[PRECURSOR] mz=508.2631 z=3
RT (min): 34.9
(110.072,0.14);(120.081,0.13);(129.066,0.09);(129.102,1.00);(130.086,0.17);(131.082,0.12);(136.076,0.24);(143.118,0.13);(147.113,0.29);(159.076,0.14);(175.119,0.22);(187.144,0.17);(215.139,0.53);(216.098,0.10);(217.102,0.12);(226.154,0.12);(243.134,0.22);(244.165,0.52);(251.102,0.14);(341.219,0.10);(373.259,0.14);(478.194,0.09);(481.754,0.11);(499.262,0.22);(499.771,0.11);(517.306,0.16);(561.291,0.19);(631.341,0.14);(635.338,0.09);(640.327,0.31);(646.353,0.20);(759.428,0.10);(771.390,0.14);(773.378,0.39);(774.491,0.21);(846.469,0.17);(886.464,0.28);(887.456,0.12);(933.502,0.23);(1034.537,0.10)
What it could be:
#1 LESASTSSLEDRVK isolated at M+1, probability 90%
Modified residues: none
Theoretical neutral mass: 1520.7682 Da
Bond coverage: 9 of 13
Measured neutral mass: 1521.767 Da (M+1 peak)
Stretches of unproven order: L1-E2, S3-A4, D11-V13
Peak labels:
129.102 → y1-H2O
130.086 → y1-NH3
147.113 → y1
215.139 → a2
243.134 → b2
517.306 → y4
561.291 → y10(2+)
640.327 → y12(2+)
646.353 → y5
759.428 → y6
846.469 → y7
933.502 → y8
1034.537 → y9

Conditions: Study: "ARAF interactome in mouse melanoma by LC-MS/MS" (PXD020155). Biological source: Mus musculus. Sample details: strain: NRAS-mutated mouse melanoma cells; material: cultured melanoma cells; medium: HAM F-12 with 10% fetal bovine serum; extract: anti-ARAF immunoprecipitation, on-bead tryptic digest. Peptides were produced with trypsin as the protease. Peptides were fragmented with HCD and the spectra were recorded on Q Exactive HF-X.